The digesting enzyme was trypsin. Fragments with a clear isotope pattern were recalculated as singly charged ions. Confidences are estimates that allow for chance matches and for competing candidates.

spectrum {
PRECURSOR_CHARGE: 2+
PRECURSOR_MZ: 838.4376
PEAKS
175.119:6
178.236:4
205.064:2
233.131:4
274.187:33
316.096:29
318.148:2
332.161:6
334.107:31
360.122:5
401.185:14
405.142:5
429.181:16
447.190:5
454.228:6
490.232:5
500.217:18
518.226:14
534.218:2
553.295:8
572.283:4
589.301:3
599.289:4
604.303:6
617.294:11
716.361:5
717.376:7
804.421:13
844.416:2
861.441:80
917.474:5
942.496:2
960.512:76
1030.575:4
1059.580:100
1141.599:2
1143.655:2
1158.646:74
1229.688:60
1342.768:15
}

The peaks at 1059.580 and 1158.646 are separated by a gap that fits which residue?
The gap comes to 99.066. The residue that fits is valine (V), residue mass 99.068.

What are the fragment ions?
mz,ion
175.119,y(1)
205.064,int. GM[+15.9949]
274.187,y(2)
316.096,b(3)-H2O
318.148,int. GM[+15.9949]I
332.161,int. M[+15.9949]IA
334.107,b(3)
429.181,b(4)-H2O
447.190,b(4)
454.228,b(5)-CH4SO
490.232,a(5)
500.217,b(5)-H2O
518.226,b(5)
553.295,b(6)-CH4SO
589.301,a(6)
599.289,b(6)-H2O
604.303,y(5)
617.294,b(6)
716.361,b(7)
804.421,y(7)
844.416,y(8)-NH3
861.441,y(8)
942.496,y(9)-H2O
960.512,y(9)
1059.580,y(10)
1158.646,y(11)
1229.688,y(12)
1342.768,y(13)

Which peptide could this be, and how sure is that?
1. EGM[+15.9949]IAVVVGSITNDVR (99%)

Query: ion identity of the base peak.
That peak, m/z 1059.580, is y(10): the last 10 residues (VVGSITNDVR), charge 1+.

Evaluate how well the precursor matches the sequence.
Calculation gives m/z 838.4378, hence an error of -0.3 ppm.

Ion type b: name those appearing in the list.
b3, b4, b5, b6 and b7.

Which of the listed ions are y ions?
y1, y2, y5, y7, y8, y9, y10, y11, y12 and y13.